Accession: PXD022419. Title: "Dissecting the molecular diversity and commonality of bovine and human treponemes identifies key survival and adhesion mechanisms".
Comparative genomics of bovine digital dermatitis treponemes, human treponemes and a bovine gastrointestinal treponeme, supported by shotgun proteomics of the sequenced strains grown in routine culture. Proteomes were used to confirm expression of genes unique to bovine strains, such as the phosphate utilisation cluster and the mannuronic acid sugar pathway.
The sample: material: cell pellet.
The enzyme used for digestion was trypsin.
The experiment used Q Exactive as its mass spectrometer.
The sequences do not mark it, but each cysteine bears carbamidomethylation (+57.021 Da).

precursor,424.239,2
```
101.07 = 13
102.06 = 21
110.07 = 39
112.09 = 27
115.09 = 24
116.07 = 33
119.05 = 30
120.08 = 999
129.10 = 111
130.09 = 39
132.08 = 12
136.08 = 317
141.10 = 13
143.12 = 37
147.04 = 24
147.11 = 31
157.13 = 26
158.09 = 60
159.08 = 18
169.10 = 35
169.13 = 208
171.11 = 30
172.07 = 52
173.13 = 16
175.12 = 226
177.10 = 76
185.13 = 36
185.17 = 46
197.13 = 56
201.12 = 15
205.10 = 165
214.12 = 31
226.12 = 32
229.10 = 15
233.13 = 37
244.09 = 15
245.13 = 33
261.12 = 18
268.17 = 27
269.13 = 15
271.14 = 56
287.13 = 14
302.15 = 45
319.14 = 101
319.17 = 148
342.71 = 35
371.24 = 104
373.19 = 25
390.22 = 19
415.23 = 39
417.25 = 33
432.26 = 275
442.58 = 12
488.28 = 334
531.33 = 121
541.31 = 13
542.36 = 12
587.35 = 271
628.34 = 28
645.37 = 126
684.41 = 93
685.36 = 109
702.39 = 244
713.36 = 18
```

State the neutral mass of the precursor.
846.463 Da; that is (m/z − 1.00728) times 2.

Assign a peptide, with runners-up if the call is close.
1. YPVALER - 98%

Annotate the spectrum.
ion	m/z
y1	175.12
y3	417.25
y4	488.28
y5	587.35
y6	684.41
y6²⁺	342.71
b2	261.12
y1-NH3	158.09
y2-NH3	287.13
a2	233.13
prec-H2O²⁺	415.23
PVA internal	268.17
imm(E)	102.06
imm(R-NH3)	112.09
imm(Y)	136.08
Looks chimeric with: FGNVLGSR/2 at m/z 425.23, with b2 205.10, b3 319.14, y3 319.17, y4 432.26, y5 531.33, y6 645.37, y7 702.39